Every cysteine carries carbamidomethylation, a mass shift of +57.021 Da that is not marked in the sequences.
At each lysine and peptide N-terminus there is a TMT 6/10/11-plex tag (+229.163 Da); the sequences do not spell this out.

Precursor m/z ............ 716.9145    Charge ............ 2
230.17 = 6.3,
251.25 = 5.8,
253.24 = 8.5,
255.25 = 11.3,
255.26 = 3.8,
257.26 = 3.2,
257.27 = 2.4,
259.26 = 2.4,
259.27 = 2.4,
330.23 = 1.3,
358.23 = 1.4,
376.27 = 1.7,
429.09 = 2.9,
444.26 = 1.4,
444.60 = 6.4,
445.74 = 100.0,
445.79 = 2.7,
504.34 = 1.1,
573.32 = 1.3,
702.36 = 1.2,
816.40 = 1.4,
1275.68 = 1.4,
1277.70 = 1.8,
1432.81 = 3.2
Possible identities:
1. QSQENLQK - very likely
Modifications: only the fixed ones; Molecular formula: C55[13C]8H107N15[15N]2O20; Calculated monoisotopic mass: 1431.8087 Da; Intensity explained: 11%; Cleavages seen: 6 of 7; Protein's organism: Cyprinodon variegatus; Measured neutral mass: 1431.814 Da; Order taken from the database: S2-Q3
Fragment annotation:
230.17 = 6.3 tag ion,
251.25 = 5.8 unassigned,
253.24 = 8.5 unassigned,
255.25 = 11.3 unassigned,
255.26 = 3.8 unassigned,
257.26 = 3.2 unassigned,
257.27 = 2.4 unassigned,
259.26 = 2.4 unassigned,
259.27 = 2.4 unassigned,
330.23 = 1.3 a1+,
358.23 = 1.4 b1+,
376.27 = 1.7 y1+,
429.09 = 2.9 unassigned,
444.26 = 1.4 unassigned,
444.60 = 6.4 unassigned,
445.74 = 100.0 unassigned,
445.79 = 2.7 unassigned,
504.34 = 1.1 y2+,
573.32 = 1.3 b3+,
702.36 = 1.2 b4+,
816.40 = 1.4 b5+,
1275.68 = 1.4 unassigned,
1277.70 = 1.8 unassigned,
1432.81 = 3.2 precursor+

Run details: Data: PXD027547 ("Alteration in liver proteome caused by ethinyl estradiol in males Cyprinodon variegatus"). The specimen is from Cyprinodon variegatus. Experimental condition: run type: fraction series; material: liver; sex: male; TMT mix: 5 ethinyl estradiol 100 ng/L pools and 5 solvent control (DMSO) pools; time: 7 days exposure. Digestion of the proteins employed trypsin. Instrument for these spectra: LTQ Orbitrap Elite.